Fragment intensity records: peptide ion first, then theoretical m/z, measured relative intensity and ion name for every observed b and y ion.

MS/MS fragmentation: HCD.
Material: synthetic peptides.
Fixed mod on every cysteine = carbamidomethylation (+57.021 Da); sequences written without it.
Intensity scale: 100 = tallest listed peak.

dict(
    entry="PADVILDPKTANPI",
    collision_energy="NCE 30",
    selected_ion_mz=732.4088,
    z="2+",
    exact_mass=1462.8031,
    msms={169.097: (15, "b2"), 229.155: (96, "y2"), 284.124: (73, "b3"), 343.198: (7, "y3"), 383.193: (85, "b4"), 496.277: (38, "b5"), 561.314: (2, "b11^2"), 609.361: (16, "b6"), 618.335: (4, "b12^2"), 724.388: (37, "b7"), 740.430: (100, "y7"), 855.457: (17, "y8"), 968.541: (27, "y9"), 1081.625: (25, "y10"), 1121.620: (6, "b11"), 1180.694: (3, "y11"), 1235.663: (28, "b12"), 1295.721: (7, "y12")}
)

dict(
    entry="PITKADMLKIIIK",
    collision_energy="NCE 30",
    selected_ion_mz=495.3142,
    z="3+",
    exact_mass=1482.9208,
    msms={147.113: (100, "y1"), 211.144: (43, "b2"), 260.197: (32, "y2"), 307.734: (8, "y5^2"), 312.192: (10, "b3"), 373.281: (27, "y3"), 429.796: (47, "y7^2"), 486.365: (28, "y4"), 556.331: (52, "b10^2"), 612.873: (64, "b11^2"), 614.460: (51, "y5"), 626.351: (39, "b6"), 669.415: (37, "b12^2"), 727.544: (33, "y6"), 757.391: (40, "b7"), 870.475: (33, "b8"), 973.611: (13, "y8"), 1044.649: (14, "y9")}
)

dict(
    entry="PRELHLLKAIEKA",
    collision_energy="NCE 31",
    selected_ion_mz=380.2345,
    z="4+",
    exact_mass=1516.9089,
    msms={192.106: (3, "b3^2"), 218.150: (34, "y2"), 230.642: (6, "y4^2"), 248.648: (4, "b4^2"), 254.161: (15, "b2"), 266.160: (4, "y5^2"), 317.177: (100, "b5^2"), 330.208: (9, "y6^2"), 341.550: (11, "y9^3"), 347.193: (43, "y3"), 353.554: (18, "b9^3"), 373.719: (76, "b6^2"), 379.245: (6, "y10^3"), 383.204: (38, "b3"), 386.750: (6, "y7^2"), 391.249: (3, "b10^3"), 430.261: (24, "b7^2"), 434.263: (3, "b11^3"), 443.292: (14, "y8^2"), 460.277: (37, "y4"), 476.961: (6, "b12^3"), 494.309: (18, "b8^2"), 496.288: (46, "b4"), 511.821: (10, "y9^2"), 529.827: (29, "b9^2"), 531.314: (26, "y5"), 586.369: (6, "b10^2"), 633.347: (64, "b5"), 650.890: (7, "b11^2"), 659.409: (12, "y6"), 746.431: (20, "b6"), 772.493: (5, "y7"), 859.515: (16, "b7")}
)

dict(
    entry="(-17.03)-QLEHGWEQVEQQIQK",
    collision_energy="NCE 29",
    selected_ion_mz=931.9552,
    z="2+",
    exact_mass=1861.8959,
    msms={147.113: (51, "y1"), 275.171: (87, "y2"), 388.255: (54, "y3"), 491.225: (80, "b4"), 516.314: (29, "y4"), 545.751: (17, "b9^2"), 548.246: (73, "b5"), 610.273: (22, "b10^2"), 644.373: (39, "y5"), 734.326: (56, "b6"), 738.331: (23, "b12^2"), 755.376: (100, "y12^2"), 773.415: (48, "y6"), 863.368: (69, "b7"), 872.484: (30, "y7"), 991.427: (94, "b8"), 1000.542: (40, "y8"), 1090.495: (89, "b9"), 1129.585: (54, "y9"), 1219.538: (93, "b10"), 1315.664: (36, "y10"), 1347.596: (53, "b11"), 1372.686: (84, "y11"), 1475.655: (59, "b12"), 1588.739: (33, "b13")}
)

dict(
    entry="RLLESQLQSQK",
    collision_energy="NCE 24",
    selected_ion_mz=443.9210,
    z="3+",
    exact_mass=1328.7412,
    msms={147.113: (16, "y1"), 245.635: (5, "y4^2"), 256.663: (6, "b4^2"), 270.192: (13, "b2"), 275.171: (4, "y2"), 300.179: (6, "b5^2"), 302.177: (15, "y5^2"), 362.203: (45, "y3"), 364.208: (6, "b6^2"), 366.206: (3, "y6^2"), 383.277: (50, "b3"), 409.722: (4, "y7^2"), 420.751: (8, "b7^2"), 474.243: (5, "y8^2"), 484.780: (2, "b8^2"), 490.262: (75, "y4"), 512.319: (89, "b4"), 599.351: (35, "b5"), 603.346: (100, "y5"), 727.410: (93, "b6"), 731.405: (10, "y6"), 818.437: (10, "y7"), 840.494: (12, "b7")}
)

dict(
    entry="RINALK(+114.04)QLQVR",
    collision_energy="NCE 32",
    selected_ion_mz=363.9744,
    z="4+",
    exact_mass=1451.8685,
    msms={175.119: (43, "y1"), 192.621: (3, "b3^2"), 228.140: (3, "b4^2"), 270.192: (34, "b2"), 274.187: (54, "y2"), 384.235: (70, "b3"), 402.246: (65, "y3"), 405.751: (4, "b6^2"), 443.267: (15, "y6^2"), 455.272: (100, "b4"), 499.809: (2, "y7^2"), 515.330: (59, "y4"), 526.322: (2, "b8^2"), 568.357: (45, "b5"), 643.389: (41, "y5"), 810.494: (3, "b6"), 885.526: (7, "y6")}
)